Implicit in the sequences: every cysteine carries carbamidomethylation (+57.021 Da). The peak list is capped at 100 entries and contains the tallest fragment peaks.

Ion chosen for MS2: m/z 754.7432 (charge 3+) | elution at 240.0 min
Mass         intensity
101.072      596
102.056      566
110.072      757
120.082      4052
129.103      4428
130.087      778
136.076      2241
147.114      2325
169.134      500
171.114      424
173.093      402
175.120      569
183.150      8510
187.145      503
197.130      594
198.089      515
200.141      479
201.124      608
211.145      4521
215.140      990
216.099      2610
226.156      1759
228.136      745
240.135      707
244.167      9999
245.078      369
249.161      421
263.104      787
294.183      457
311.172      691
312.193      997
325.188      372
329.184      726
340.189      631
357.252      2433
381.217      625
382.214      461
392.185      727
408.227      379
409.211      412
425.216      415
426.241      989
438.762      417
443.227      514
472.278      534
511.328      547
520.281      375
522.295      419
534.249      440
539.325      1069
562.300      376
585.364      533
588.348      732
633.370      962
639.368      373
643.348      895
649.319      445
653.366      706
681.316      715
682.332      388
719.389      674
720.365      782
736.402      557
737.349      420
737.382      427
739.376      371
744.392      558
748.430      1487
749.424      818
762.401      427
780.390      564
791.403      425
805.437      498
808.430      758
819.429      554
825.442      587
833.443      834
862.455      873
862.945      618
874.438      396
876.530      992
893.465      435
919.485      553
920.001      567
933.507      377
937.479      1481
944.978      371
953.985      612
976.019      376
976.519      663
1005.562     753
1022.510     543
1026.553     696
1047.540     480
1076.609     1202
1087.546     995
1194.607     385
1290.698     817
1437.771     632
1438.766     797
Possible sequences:
#1 PLTNLNTAFDVAEKYLDIPK (confidence 99%)
Molecular formula: C104H164N24O32
Calculated mass: 2261.1943 Da
Error: +5.9 ppm
Bond coverage: 17 of 19
Source protein: Alpha-actinin-1 (ACTN1, P12814)
Position in protein: 201-220
Taxon: Homo sapiens
Assigned peaks: y1 147.114, y2 244.167, y3 357.252, y4 472.278, y5 585.364, y6 748.430, y7 876.530, y7^2 438.762, y8 1005.562, y9 1076.609, y10^2 588.348, y11 1290.698, y12 1437.771, y12^2 719.389, y14^2 805.437, y15^2 862.455, y17^2 976.019, y18^2 1026.553, b2 211.145, b3 312.193, b4 426.241, b5 539.325, b6 653.366, b8 825.442, b10 1087.546, y1-H2O 129.103, y1-NH3 130.087, y2-H2O 226.156, b3-H2O 294.183, b4-H2O 408.227, b4-NH3 409.211, b5-NH3 522.295, b7-H2O 736.402, b7-NH3 737.382, b8-NH3 808.430, b17-NH3^2 944.978, a2 183.150, a5 511.328, internal VA 171.114, internal TA 173.093, internal LT-CO 187.145, internal LT-H2O 197.130, internal TN-H2O 198.089, internal NL-CO 200.141, internal LT 215.140, internal TN 216.099, internal NL 228.136, internal FD 263.104, internal LTN-H2O 311.172, internal LTN 329.184, internal YLD 392.185, internal TNLN 443.227, internal KYLD 520.281, imm(E) 102.056, imm(F) 120.082, imm(Y) 136.076, y17^2+i 976.519, y12+i 1438.766

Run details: The sample under study is from Homo sapiens. Conditions of this sample: material: cell line; strain: IOSE397. For these spectra the fragmentation method was HCD.